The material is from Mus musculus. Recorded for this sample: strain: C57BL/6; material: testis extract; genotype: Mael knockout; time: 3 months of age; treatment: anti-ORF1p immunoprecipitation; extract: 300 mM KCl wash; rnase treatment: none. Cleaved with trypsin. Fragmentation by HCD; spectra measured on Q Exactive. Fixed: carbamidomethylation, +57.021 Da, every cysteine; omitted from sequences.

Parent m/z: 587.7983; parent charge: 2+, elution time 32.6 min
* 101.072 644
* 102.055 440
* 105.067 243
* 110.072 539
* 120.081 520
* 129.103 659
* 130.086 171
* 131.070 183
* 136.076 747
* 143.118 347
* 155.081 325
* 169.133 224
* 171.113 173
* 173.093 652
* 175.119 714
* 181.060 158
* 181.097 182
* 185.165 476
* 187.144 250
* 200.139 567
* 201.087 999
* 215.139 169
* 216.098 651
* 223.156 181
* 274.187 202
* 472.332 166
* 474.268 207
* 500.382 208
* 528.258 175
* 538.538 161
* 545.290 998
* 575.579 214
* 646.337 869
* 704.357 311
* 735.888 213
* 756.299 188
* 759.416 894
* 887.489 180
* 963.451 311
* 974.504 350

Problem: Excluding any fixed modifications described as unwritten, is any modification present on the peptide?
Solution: None.

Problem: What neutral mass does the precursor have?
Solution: 1173.582 Da, the result of (m/z minus 1.00728) times 2.

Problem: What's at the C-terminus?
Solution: Arginine, i.e. R.

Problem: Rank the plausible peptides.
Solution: AESQLTPCIR
Confidence: 99%

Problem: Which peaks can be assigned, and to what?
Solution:
- imm. Q, 101.072
- imm. E, 102.055
- a2, 173.093
- y1, 175.119
- b2, 201.087
- y4-NH3, 528.258
- y4, 545.290
- y5, 646.337
- y6, 759.416
- y7, 887.489
- y8, 974.504